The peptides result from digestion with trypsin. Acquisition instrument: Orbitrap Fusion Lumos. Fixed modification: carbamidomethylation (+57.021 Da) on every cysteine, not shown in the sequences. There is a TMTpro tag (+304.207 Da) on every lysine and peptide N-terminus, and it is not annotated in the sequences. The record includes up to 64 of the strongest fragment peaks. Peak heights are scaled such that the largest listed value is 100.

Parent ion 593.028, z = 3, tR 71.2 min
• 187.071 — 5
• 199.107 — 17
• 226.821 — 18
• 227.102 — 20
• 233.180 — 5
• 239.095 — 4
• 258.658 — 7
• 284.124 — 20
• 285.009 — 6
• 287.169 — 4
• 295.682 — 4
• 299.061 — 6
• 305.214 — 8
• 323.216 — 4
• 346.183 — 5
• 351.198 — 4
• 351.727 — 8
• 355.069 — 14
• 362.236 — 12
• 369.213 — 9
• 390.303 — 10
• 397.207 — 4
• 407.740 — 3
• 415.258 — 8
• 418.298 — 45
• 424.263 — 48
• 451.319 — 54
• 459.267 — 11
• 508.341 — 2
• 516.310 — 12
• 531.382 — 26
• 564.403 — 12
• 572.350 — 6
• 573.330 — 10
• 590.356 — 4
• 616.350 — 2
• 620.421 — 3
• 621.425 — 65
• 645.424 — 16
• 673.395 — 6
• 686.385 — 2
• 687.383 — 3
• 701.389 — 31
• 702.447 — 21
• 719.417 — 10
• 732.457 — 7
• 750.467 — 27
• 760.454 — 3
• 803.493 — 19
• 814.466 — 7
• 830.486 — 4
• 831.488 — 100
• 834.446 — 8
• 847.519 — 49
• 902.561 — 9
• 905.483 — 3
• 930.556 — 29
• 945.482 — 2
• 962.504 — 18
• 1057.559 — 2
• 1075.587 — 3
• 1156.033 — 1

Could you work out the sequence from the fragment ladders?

The 3+ precursor at m/z 593.028 corresponds to a neutral mass of 1776.062 Da.

Reading the y ions from the C-terminus, with water plus a proton (19.018) as the start:
y1 451.319: +432.301 = K(+304.21)
y2 564.403: +113.084 = L/I
y3 621.425: +57.022 = G
y4 750.467: +129.042 = E
y5 847.519: +97.052 = P
The whole peptide (MH+) lies 929.55 above the last y ion, matching a stretch of undetermined residues

We read the b series from the N-terminus, starting from a proton (1.007):
b1 418.298: +417.291 = L/I with the terminal +304.21
b2 531.382: +113.084 = L/I
b3 645.424: +114.042 = N
b4 702.447: +57.023 = G
b5 831.488: +129.041 = E
b6 930.556: +99.068 = V

Result: IINGEVPEGLK, 1776.064 Da (calculated). Telling L from I takes more than these masses.

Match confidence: near certain
Ions assigned:
GE internal 187.071
PE-CO internal 199.107
PE internal 227.102
PEG internal 284.124
whole tag 305.214
a(1)+ 390.303
PEGL internal 397.207
y(5)-H2O++ 415.258
b(1)+ 418.298
y(5)++ 424.263
y(1)+ 451.319
b(2)+ 531.382
y(2)+ 564.403
y(3)+ 621.425
b(3)+ 645.424
b(4)+ 702.447
y(4)-H2O+ 732.457
y(4)+ 750.467
a(5)+ 803.493
b(5)-NH3+ 814.466
y(5)-NH3+ 830.486
b(5)+ 831.488
y(5)+ 847.519
a(6)+ 902.561
b(6)+ 930.556